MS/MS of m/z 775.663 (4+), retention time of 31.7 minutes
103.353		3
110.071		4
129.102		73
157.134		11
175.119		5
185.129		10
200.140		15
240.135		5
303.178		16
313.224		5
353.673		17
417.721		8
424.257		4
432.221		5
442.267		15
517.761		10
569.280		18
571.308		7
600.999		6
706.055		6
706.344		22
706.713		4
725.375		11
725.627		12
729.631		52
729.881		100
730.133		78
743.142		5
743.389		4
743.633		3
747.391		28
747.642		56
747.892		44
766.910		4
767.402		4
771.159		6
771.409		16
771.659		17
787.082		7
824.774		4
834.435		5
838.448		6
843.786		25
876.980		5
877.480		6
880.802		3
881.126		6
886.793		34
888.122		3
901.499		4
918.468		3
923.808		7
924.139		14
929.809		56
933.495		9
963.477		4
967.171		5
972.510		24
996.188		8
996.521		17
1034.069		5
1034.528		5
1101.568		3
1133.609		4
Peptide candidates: {"IAKEEGLNEISDRLLAIAEAEKHHEQR": "99%"}
PTMs: none
Molecular formula: C132H219N41O45
Calculated monoisotopic mass: 3098.6109 Da
Explained intensity: 78%
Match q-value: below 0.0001
Protein match: Rubrerythrin (MMP0633, Q6LZJ4)
Neutral mass: 3098.623 Da
Residues the ladder does not order: N8-E9, I10-D12, R13-A16, I17-E19
Assignments:
103.353		3 <none>
110.071		4 <immonium H>
129.102		73 <none>
157.134		11 <a2>
175.119		5 <y1>
185.129		10 <b2>
200.140		15 <none>
240.135		5 <none>
303.178		16 <y2>
313.224		5 <b3>
353.673		17 <y5^2>
417.721		8 <y6^2>
424.257		4 <b4-H2O>
432.221		5 <y3>
442.267		15 <b4>
517.761		10 <y8^2>
569.280		18 <y4>
571.308		7 <b5>
600.999		6 <y15^3>
706.055		6 <y18^3>
706.344		22 <y5>
706.713		4 <none>
725.375		11 <none>
725.627		12 <none>
729.631		52 <y25^4>
729.881		100 <y25^4 M+1>
730.133		78 <y25^4 M+2>
743.142		5 <none>
743.389		4 <none>
743.633		3 <none>
747.391		28 <y26^4>
747.642		56 <y26^4 M+1>
747.892		44 <y26^4 M+2>
766.910		4 <none>
767.402		4 <none>
771.159		6 <parent-H2O^4>
771.409		16 <parent-NH3^4>
771.659		17 <parent-NH3^4 M+1>
787.082		7 <y20^3>
824.774		4 <y21^3>
834.435		5 <y6>
838.448		6 <none>
843.786		25 <y22^3>
876.980		5 <b16^2>
877.480		6 <b16^2 M+1>
880.802		3 <none>
881.126		6 <none>
886.793		34 <y23^3>
888.122		3 <none>
901.499		4 <none>
918.468		3 <none>
923.808		7 <none>
924.139		14 <none>
929.809		56 <y24^3>
933.495		9 <none>
963.477		4 <y7>
967.171		5 <none>
972.510		24 <y25^3>
996.188		8 <y26^3>
996.521		17 <y26^3 M+1>
1034.069		5 <none>
1034.528		5 <none>
1101.568		3 <none>
1133.609		4 <b21^2>

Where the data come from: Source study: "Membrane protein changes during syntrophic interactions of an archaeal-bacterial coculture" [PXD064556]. Species listed for the study: Nitratidesulfovibrio vulgaris str. Hildenborough and Methanococcus maripaludis S2. Experimental condition: treatment: monoculture; material: whole cells; medium: CCMA medium, anaerobic, 37 °C; time: stationary phase. Peptides were produced with trypsin as the protease. How were the spectra acquired? On Orbitrap Exploris 480, using HCD.